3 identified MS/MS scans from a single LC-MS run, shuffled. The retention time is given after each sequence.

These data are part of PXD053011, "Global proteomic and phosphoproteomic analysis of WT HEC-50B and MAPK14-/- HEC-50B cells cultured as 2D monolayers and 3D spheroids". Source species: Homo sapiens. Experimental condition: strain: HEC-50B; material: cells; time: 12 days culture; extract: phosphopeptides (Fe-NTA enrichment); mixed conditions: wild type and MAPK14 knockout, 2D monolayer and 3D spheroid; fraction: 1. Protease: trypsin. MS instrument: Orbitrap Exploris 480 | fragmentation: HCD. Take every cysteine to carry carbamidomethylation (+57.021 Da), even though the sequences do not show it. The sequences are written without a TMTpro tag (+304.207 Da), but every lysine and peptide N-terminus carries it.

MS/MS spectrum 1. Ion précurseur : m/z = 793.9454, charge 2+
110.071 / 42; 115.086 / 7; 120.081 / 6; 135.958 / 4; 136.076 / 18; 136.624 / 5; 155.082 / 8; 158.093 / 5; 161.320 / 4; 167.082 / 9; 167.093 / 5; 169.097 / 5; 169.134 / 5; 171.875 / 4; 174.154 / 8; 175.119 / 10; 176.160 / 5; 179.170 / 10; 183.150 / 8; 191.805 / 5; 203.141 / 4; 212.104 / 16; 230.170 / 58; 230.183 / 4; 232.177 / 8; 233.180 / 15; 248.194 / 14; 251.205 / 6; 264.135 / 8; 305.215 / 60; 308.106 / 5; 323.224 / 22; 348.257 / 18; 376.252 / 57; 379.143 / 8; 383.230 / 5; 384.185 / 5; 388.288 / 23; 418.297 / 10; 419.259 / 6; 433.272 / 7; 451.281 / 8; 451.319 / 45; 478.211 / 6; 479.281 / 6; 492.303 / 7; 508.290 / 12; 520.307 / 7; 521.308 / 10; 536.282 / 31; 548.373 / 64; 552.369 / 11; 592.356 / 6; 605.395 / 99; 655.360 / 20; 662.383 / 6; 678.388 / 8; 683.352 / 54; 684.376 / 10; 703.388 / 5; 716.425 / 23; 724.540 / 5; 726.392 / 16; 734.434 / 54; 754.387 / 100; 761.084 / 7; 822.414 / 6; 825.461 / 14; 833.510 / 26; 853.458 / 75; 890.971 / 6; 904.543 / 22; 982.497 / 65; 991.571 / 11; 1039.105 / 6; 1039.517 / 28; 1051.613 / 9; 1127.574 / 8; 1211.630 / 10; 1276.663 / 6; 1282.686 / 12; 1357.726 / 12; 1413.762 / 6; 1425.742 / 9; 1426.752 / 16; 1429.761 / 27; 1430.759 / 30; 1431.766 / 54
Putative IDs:
1. ACFAVEGPK | 99%
Peak labels:
- y1+ +K, 451.319
- y2+ +P, 548.373
- y3+ +G, 605.395
- y4+ +E, 734.434
- y5+ +V, 833.510
- y6+ +A, 904.543
- y7+ +F, 1051.613
- y8+ +C, 1211.630
- b1+ +A, 376.252
- b2+ +C, 536.282
- b3+ +F, 683.352
- b4+ +A, 754.387
- b5+ +V, 853.458
- b6+ +E, 982.497
- b7+ +G, 1039.517
- y4-H2O+, 716.425
- a1+, 348.257
- a2+, 508.290
- a3+, 655.360
- a4+, 726.392
- a5+, 825.461
- int GP, 155.082
- int CF, 308.106
- int CFA, 379.143
- int CFAV, 478.211
- Imm-F, 120.081
- intact tag, 305.215
Eluted at 50.8 min

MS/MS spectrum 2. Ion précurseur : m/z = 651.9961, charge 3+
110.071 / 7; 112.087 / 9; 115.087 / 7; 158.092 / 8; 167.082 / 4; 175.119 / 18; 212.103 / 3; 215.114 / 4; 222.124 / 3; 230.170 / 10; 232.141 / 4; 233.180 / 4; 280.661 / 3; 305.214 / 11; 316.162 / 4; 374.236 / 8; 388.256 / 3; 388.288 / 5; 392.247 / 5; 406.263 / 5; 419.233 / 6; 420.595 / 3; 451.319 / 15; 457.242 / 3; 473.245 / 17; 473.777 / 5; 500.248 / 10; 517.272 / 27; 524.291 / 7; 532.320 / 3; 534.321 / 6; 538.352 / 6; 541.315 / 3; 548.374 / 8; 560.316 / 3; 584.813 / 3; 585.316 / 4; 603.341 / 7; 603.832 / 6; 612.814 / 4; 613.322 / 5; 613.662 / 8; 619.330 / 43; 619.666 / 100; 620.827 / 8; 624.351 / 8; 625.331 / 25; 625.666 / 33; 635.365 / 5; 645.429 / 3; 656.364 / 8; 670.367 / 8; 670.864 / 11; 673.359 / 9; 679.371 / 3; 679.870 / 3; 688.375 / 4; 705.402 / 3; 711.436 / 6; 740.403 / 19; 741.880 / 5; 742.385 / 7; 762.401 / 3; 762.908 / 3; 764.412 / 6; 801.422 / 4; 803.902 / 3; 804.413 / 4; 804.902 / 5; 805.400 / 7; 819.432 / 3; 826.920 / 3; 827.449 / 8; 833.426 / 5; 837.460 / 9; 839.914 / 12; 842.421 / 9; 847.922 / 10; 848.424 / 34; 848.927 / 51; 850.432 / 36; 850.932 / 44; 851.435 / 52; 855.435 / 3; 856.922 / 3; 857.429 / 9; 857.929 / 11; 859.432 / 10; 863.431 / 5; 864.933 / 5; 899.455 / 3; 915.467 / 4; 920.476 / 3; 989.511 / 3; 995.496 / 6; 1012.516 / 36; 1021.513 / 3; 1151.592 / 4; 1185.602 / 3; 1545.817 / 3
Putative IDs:
1. S(+79.97)WQRPNQGVPSTGR | 99%
Peak labels:
- y1+ +R, 175.119
- y2+ +G, 232.141
- y5+ +PST, 517.272
- y7+ +GV, 673.359
- y8+ +Q, 801.422
- y9+ +N, 915.467
- y10+ +P, 1012.516
- y11++ +R, 584.813
- y13++ +WQ, 741.880
- y1-NH3+, 158.092
- y2-NH3+, 215.114
- y3-NH3+, 316.162
- y5-NH3+, 500.248
- y10-NH3+, 995.496
- y11-NH3+, 1151.592
- b2-H3PO4+, 560.316
- b3-H3PO4+, 688.375
- b8-H3PO4++, 620.827
- b9-H3PO4++, 670.367
- b11-H3PO4++, 762.401
- precursor-H3PO4+++, 619.330
- Imm-R-NH3, 112.087
- intact tag, 305.214
- y11++ M+1, 585.316
- b9-H3PO4++ M+1, 670.864
- y13++ M+1, 742.385
- b11-H3PO4++ M+1, 762.908
Eluted at 37.5 min

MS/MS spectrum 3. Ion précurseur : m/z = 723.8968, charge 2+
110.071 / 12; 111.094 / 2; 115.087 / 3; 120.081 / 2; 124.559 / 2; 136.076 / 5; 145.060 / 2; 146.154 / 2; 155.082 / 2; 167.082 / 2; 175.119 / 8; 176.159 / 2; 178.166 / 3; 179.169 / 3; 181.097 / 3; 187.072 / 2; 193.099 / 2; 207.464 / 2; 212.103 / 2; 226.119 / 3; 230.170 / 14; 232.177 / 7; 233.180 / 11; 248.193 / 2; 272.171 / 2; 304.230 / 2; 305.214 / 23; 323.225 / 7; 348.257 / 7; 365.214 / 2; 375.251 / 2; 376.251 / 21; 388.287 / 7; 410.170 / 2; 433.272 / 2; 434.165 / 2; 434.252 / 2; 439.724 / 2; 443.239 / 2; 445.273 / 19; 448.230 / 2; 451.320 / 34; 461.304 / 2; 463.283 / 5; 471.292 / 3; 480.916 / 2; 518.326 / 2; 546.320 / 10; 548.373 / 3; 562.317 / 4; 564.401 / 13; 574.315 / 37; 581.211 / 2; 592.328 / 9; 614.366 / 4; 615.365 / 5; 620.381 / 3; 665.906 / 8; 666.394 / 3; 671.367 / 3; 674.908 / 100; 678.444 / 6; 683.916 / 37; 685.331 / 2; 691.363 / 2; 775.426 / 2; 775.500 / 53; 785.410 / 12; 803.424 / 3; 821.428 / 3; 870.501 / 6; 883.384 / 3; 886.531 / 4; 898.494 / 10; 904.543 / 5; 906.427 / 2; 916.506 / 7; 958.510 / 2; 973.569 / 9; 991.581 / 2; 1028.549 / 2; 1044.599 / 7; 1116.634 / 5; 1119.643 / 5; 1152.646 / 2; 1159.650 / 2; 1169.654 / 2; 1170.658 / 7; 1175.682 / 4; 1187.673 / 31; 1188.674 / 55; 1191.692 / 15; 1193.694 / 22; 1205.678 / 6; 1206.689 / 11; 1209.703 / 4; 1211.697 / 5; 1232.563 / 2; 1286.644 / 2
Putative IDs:
1. AS(+79.97)EPNLK | 99%
Peak labels:
- y1+ +K, 451.320
- y2+ +L, 564.401
- y3+ +N, 678.444
- y4+ +P, 775.500
- y5+ +E, 904.543
- b1+ +A, 376.251
- b5+, 883.384
- y5-H2O+, 886.531
- y6-H3PO4+, 973.569
- b2-H3PO4+, 445.273
- b3-H3PO4+, 574.315
- b4-H3PO4+, 671.367
- b5-H3PO4+, 785.410
- b6-H3PO4+, 898.494
- a1+, 348.257
- precursor-H3PO4++, 674.908
- int PN, 212.103
- intact tag, 305.214
Eluted at 42.2 min